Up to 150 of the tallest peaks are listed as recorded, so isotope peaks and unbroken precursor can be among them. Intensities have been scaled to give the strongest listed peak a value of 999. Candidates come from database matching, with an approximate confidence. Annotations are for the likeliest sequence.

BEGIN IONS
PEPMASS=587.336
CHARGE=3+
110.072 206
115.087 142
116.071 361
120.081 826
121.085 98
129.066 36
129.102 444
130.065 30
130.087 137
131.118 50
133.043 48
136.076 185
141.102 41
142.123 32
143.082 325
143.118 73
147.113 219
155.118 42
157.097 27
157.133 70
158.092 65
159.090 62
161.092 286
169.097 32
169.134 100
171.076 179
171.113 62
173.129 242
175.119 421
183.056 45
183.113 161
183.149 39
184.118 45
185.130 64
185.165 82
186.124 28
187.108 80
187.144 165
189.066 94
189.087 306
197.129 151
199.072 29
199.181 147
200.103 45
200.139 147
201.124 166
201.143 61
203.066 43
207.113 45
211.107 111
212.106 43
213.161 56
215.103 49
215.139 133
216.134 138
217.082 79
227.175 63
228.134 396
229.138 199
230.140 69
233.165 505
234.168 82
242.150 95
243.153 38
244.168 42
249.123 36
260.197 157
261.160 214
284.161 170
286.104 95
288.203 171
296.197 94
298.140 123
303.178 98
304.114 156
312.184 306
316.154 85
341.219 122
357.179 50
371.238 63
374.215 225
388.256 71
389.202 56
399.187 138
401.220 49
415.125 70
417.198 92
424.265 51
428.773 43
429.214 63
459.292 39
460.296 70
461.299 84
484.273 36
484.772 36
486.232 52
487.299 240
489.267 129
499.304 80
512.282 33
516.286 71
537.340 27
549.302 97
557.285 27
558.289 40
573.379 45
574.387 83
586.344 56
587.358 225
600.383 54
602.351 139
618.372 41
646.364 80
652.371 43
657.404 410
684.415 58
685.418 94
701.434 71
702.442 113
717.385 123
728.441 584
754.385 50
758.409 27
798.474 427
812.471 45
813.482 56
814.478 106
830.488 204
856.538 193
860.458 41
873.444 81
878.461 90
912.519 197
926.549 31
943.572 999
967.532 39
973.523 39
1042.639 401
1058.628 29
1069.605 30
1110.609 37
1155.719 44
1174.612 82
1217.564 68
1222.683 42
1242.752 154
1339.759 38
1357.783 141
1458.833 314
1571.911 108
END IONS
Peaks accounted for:
- 158.09: y1-NH3
- 161.09: a2
- 171.08: b2-H2O
- 175.12: y1
- 189.09: b2
- 200.10: AGA internal
- 242.15: AGI internal
- 243.15: AGI internal iso1
- 284.16: b3-H2O
- 286.10: TDS-H2O internal
- 303.18: y3
- 304.11: TDS internal
- 374.22: y4
- 417.20: LTDS internal
- 428.77: y9++
- 487.30: y5
- 600.38: y6
- 657.40: y7
- 728.44: y8
- 856.54: y9
- 926.55: y10-NH3
- 943.57: y10
- 1042.64: y11
- 1155.72: y12
- 1242.75: y13
- 1339.76: y14-H2O
- 1357.78: y14
- 1458.83: y15
- 1571.91: y16
What it could be:
1) STLTDSLVSKAGIIAGAR (confidence 99%)
Mods: none
Chemical formula: C75H134N22O26
Explained intensity: 32%
Bonds covered: 15 of 17
Precursor neutral mass: 1758.986 Da

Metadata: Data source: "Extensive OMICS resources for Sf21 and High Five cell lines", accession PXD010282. The study's record names Spodoptera frugiperda and Trichoplusia ni. Digestion protease: trypsin. Peaks come from MaxQuant's processed lists, in which most multiply charged fragments are given as 1+.